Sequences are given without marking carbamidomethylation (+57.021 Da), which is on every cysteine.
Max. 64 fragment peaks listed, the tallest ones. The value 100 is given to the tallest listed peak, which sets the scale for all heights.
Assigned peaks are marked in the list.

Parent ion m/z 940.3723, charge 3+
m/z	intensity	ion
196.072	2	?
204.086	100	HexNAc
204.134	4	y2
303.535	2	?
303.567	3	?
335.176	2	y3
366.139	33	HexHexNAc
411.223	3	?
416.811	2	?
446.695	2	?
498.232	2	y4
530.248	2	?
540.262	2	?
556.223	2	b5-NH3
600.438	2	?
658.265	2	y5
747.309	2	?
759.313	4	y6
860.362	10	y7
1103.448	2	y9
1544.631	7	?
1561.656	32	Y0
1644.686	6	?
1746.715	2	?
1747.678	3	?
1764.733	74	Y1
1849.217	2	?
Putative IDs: {"ISEEN(+1257.45)ETTCYMGK": "strong, 90%"}
PTMs: an N-glycan of composition HexNAc3Hex4 on N5 | Precursor mass error: +0.7 ppm | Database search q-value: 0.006 | Protein: Complement factor H (CFH, P08603) | Taxon: Homo sapiens | Observed mass: 2818.095 Da | Residues the ladder does not order: I1-E4, N5-E6, G12-K13

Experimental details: Source organism: Homo sapiens. Recorded for this sample: material: aortic valve leaflet; extract: 4 M guanidine hydrochloride extract (core matrisome), deglycosylated. Proteins were digested with trypsin. Acquisition: HCD on Q Exactive HF.